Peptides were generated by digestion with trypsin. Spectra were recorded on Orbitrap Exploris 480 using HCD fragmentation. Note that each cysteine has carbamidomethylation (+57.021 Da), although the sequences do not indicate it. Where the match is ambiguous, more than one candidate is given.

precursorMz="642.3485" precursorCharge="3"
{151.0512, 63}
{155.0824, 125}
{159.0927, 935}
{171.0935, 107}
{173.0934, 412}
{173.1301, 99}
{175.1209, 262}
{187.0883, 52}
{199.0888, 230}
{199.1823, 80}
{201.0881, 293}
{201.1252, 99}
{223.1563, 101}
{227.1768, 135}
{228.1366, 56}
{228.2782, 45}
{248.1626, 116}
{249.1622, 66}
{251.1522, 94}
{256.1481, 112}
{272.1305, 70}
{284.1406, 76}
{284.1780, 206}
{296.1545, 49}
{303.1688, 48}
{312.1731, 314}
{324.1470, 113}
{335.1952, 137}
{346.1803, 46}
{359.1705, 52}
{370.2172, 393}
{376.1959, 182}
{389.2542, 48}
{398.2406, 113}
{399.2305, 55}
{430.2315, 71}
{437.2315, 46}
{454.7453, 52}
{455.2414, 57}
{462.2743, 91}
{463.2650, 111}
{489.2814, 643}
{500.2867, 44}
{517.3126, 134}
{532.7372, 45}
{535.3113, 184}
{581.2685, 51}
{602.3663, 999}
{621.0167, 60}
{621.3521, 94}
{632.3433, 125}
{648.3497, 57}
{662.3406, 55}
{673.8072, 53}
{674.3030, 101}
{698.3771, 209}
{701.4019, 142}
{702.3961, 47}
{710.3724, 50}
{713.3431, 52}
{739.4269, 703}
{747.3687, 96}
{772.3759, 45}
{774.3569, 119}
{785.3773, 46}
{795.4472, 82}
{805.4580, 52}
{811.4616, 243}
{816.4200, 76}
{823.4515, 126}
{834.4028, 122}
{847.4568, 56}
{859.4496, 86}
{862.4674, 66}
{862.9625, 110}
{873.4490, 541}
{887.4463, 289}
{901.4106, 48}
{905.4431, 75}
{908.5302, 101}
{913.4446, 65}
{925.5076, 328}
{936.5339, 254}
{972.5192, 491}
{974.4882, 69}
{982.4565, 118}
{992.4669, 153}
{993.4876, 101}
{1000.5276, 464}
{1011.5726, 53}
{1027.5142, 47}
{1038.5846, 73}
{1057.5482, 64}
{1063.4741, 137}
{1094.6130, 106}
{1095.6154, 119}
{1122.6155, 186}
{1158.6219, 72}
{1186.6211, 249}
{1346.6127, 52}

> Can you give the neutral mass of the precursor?
The expression (m/z − 1.00728) × 3 evaluates to 1924.024 Da.

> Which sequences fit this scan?
M(ox)SQRPTGILWHLLSNR
Confidence: confident

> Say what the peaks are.
y1 175.1209 | y3 376.1959 | y4 489.2814 | y5 602.3663 | y6 739.4269 | y6^2 370.2172 | y7 925.5076 | y8 1038.5846 | b6^2 359.1705 | b7 774.3569 | b8 887.4463 | b9 1000.5276 | b10 1186.6211 | b11^2 662.3406 | y7-17^2 454.7453 | b4-64 455.2414 | b8-64 823.4515 | b9-64 936.5339 | b10-64 1122.6155 | b12-17^2 710.3724 | a8 859.4496 | a10 1158.6219 | precursor-64^3 621.0167 | int. LWH 437.2315 | imm W 159.0927 | precursor-64^3+i 621.3521
Probably co-isolated: TTFFHHEYPWILSASDDQTIR, 4+, precursor 641.81. Ions: y3 389.2542 | y4 517.3126 | y5 632.3433 | y6 747.3687 | y7 834.4028 | y8 905.4431 | y9 992.4669 | b8 1063.4741 | b10 1346.6127